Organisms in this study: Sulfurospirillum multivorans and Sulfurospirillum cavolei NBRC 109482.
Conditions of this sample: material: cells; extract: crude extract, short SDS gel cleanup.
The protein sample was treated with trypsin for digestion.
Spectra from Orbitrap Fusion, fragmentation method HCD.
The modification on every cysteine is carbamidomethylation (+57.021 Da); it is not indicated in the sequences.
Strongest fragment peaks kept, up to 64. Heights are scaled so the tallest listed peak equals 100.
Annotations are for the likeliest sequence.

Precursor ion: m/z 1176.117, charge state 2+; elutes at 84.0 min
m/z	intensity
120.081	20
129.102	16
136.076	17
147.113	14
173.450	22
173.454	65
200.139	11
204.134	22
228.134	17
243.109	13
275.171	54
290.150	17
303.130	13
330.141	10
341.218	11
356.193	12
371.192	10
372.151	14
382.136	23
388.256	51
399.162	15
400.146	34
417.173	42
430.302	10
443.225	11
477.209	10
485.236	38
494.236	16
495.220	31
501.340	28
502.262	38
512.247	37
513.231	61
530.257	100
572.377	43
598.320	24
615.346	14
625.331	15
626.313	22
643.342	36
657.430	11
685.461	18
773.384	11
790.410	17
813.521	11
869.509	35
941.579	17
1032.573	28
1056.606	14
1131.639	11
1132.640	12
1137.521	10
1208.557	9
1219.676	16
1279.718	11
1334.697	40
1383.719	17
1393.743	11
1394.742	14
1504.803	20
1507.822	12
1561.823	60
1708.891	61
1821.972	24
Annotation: 147.113 is y1 +K, 204.134 is y2 +G, 275.171 is y3 +A, 388.256 is y4 +L, 501.340 is y5 +L, 572.377 is y6 +A, 685.461 is y7 +I, 813.521 is y8 +Q, 941.579 is y9 +Q, 1056.606 is y10 +D, 1219.676 is y11 +Y, 1334.697 is y12 +D, 1504.803 is y14 +GI, 1561.823 is y15 +G, 1708.891 is y16 +F, 1821.972 is y17 +I, 303.130 is b4, 417.173 is b5 +N, 530.257 is b6 +I, 643.342 is b7 +I, 790.410 is b8 +F, 129.102 is y1-H2O, 399.162 is b5-H2O, 400.146 is b5-NH3, 512.247 is b6-H2O, 513.231 is b6-NH3, 625.331 is b7-H2O, 626.313 is b7-NH3, 773.384 is b8-NH3, 502.262 is a6, 615.346 is a7, 200.139 is int(NI-CO), 228.134 is int(NI), 243.109 is int(GAN), 330.141 is int(SGAN), 341.218 is int(NII), 356.193 is int(GANI), 372.151 is int(DQQ), 485.236 is int(DQQI), 120.081 is F immonium, 136.076 is Y immonium
Proposed peptide: SSGANIIFGGIDYDQQIALLAGK
Confidence in the match: 99%
PTMs: none
Elemental formula: C105H167N27O34
Share of listed intensity explained: 73%
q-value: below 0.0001
Taxon: Sulfurospirillum multivorans
Order taken from the database: S1-A4, G10-I11